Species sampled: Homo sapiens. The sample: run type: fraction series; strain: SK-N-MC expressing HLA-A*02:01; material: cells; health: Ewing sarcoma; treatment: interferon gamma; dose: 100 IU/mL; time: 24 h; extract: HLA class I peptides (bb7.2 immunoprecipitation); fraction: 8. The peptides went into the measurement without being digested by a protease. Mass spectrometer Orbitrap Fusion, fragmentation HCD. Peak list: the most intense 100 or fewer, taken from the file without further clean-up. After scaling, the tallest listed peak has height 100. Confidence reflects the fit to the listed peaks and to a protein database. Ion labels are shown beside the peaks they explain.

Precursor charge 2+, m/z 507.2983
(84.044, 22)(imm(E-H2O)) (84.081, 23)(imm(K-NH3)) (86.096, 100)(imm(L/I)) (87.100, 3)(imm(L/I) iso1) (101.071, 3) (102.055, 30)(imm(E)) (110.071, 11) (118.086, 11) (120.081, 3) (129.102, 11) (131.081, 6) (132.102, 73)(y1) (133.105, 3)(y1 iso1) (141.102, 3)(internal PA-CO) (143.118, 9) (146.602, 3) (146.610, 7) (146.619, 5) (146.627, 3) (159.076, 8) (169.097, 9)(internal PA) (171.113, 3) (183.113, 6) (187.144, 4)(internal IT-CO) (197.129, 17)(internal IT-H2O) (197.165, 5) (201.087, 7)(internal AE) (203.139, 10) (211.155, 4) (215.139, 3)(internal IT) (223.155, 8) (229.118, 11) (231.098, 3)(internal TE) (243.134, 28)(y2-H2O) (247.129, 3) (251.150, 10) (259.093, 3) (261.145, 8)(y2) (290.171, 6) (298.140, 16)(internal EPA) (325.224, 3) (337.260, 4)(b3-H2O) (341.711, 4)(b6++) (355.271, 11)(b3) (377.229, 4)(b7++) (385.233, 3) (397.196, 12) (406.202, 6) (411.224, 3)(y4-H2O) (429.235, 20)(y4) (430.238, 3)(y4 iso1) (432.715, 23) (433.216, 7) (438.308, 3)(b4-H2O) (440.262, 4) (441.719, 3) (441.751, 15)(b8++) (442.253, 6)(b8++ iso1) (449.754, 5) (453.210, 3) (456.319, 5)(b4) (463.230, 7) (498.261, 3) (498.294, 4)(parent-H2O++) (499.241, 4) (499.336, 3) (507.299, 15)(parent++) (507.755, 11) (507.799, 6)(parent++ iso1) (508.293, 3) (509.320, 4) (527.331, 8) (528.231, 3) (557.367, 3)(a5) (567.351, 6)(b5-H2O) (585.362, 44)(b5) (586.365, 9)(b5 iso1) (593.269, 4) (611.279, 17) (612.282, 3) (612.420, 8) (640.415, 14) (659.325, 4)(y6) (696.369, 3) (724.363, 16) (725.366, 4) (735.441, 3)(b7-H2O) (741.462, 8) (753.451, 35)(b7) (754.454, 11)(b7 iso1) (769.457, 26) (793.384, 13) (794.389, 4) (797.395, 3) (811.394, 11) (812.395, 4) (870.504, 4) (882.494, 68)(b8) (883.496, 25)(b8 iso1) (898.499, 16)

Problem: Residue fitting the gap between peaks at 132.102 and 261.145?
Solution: Gap of 129.043 observed, consistent with residue mass 129.043 for glutamate (E).

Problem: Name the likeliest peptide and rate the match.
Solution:
#1 KLITEPAEI | confident, 99%
Apparently also in the isolation window: RVIGTLEEV/2 at m/z 508.29, with y1 = 118.09, y2 = 247.13, b5 = 527.33, b6 = 640.42, b7 = 769.46, b8 = 898.50